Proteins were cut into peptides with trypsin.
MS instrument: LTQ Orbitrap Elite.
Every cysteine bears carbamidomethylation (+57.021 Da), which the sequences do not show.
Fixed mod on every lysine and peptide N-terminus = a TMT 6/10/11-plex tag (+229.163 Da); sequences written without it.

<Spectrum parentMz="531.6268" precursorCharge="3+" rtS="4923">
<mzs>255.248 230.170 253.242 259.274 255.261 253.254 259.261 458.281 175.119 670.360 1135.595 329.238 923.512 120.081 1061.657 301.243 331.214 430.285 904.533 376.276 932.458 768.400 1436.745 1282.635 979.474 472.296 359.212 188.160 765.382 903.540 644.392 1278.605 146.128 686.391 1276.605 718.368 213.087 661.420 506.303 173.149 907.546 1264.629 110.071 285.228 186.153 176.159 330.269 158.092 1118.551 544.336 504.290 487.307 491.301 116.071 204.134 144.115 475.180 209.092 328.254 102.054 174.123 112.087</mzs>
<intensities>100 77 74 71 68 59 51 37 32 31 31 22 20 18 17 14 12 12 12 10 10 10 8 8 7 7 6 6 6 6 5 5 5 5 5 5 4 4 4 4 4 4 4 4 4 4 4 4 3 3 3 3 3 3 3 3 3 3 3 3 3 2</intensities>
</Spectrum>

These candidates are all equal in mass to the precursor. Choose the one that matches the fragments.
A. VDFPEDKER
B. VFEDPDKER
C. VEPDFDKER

Select C (VEPDFDKER).

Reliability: 95%
Peak annotations:
102.054,imm E
112.087,imm R-NH3
120.081,imm F
158.092,y1-NH3+
175.119,y1+
230.170,intact tag
301.243,a1+
329.238,b1+
331.214,y3++
430.285,a2+
458.281,b2+
475.180,internal-PDFD
644.392,y3-NH3+
661.420,y3+
670.360,b4+
923.512,y5+
932.458,b6+
1135.595,y7+
1264.629,y8+